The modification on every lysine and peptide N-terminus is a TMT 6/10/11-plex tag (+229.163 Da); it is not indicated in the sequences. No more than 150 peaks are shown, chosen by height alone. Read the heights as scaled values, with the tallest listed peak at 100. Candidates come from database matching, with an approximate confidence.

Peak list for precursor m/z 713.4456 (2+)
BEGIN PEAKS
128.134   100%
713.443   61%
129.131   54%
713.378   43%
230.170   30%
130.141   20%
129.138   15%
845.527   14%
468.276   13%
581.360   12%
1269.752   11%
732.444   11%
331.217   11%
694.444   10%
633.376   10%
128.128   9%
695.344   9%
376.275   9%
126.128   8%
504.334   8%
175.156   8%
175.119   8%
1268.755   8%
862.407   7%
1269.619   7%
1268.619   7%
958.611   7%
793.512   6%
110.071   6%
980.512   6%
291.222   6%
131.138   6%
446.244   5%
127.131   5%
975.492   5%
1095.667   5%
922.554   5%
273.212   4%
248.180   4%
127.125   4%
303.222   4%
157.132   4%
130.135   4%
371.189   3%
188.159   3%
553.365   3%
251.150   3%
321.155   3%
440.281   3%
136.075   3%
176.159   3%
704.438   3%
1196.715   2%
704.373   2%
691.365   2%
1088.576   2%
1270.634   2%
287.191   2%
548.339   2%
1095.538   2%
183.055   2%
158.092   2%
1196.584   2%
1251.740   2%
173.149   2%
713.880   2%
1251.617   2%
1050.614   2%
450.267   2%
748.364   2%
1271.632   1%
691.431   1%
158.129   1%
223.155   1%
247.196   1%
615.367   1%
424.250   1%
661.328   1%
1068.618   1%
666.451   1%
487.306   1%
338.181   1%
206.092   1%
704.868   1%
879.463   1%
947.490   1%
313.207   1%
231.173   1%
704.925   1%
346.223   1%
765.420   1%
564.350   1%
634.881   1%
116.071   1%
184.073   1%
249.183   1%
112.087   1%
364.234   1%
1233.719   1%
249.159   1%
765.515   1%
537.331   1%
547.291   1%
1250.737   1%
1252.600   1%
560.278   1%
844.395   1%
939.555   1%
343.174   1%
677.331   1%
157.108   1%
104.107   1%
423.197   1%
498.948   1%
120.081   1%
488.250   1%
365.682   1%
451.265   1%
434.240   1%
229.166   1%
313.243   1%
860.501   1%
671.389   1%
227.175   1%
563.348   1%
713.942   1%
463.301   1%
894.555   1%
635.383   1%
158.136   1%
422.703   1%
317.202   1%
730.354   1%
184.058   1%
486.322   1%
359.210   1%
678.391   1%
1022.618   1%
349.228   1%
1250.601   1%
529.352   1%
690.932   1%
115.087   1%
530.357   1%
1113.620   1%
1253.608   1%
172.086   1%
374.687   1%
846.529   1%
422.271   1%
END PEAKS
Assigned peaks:
ion	m/z
y(1)+	376.275
y(2)+	504.334
y(3)+	633.376
y(4)+	732.444
y(5)+	845.527
y(6)+	958.611
y(7)+	1095.667
y(7)++	548.339
b(1)+	331.217
b(2)+	468.276
b(3)+	581.360
b(4)+	694.444
b(5)+	793.512
b(6)+	922.554
b(7)+	1050.614
y(2)-H2O+	486.322
y(2)-NH3+	487.306
y(3)-H2O+	615.367
b(2)-H2O+	450.267
b(3)-H2O+	563.348
a(1)+	303.222
a(2)+	440.281
a(3)+	553.365
a(4)+	666.451
a(5)+	765.515
a(6)+	894.555
a(7)+	1022.618
prec-H2O++	704.438
prec-NH3++	704.925
prec++	713.443
internal HL-CO	223.155
internal LL	227.175
internal HL	251.150
internal HLL	364.234
internal HLLV	463.301
H immonium	110.071
tag ion	230.170
tag reporter	126.128
tag reporter	127.125
tag reporter	127.131
tag reporter	128.128
tag reporter	128.134
tag reporter	129.131
tag reporter	129.138
tag reporter	130.135
tag reporter	130.141
tag reporter	131.138
tag ion isotope	231.173
b(2)-H2O+ isotope	451.265
prec++ isotope	713.942
y(5)+ isotope	846.529
Best match: THLLVEQK - 99%
Mass error: +0.7 ppm
Cleavages seen: 7 of 7
Protein match: RNA-binding protein, putative (PF3D7_1110400, Q8IIQ7)
Position in protein: 1070-1077
Precursor neutral mass: 1424.877 Da

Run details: Source organism: Plasmodium falciparum. The study characterises the rhoptry protein ARO and its interacting protein AIP in Plasmodium falciparum and their role in red blood cell invasion. Proximity biotinylation (DiQ-BioID) was used: parasites expressing PfAIP-2xFKBP-GFP and a mCherry-FRB-BirA* ligase were split into rapalog-treated and untreated cultures, biotinylated proteins were enriched and compared by TMT labelling. Sample conditions: material: schizont-infected erythrocytes; genotype: PfAIP-2xFKBP-GFP with mCherry-FRB-BirA* ligase; extract: streptavidin enrichment of biotinylated proteins; method: TMT labelling, nanoLC-MS/MS Q Exactive Plus, positive DDA; mixed samples: rapalog-treated and untreated. Protease: trypsin.